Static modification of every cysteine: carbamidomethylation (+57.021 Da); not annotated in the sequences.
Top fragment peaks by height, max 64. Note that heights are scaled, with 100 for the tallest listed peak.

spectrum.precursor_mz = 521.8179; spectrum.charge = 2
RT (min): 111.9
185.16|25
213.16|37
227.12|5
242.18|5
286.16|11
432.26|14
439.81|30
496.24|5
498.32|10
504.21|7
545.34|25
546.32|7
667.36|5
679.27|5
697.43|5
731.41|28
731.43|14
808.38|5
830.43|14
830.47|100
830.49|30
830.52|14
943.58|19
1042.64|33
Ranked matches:
  VIVWLGLDK: 99%
Calculated mass: 1041.6223 Da
Bonds covered: 4 of 8
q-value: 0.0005
Protein: Myoferlin (D915_000973, A0A4E0RXP6)
Residues: 326-334
Measured neutral mass: 1041.621 Da
Peak annotations: 830.47: y7, 213.16: b2, 1042.64: precursor, 731.41: y6, 545.34: y5, 943.58: y8, 286.16: VW internal, 498.32: b4

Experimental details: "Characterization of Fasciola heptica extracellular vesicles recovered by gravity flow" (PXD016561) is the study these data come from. Sample source (organism): Fasciola hepatica. Sample details: material: extracellular vesicles from excretory-secretory products; time: adult stage, 5 h culture; extract: gravity flow dialysis isolation. Proteins were digested with trypsin.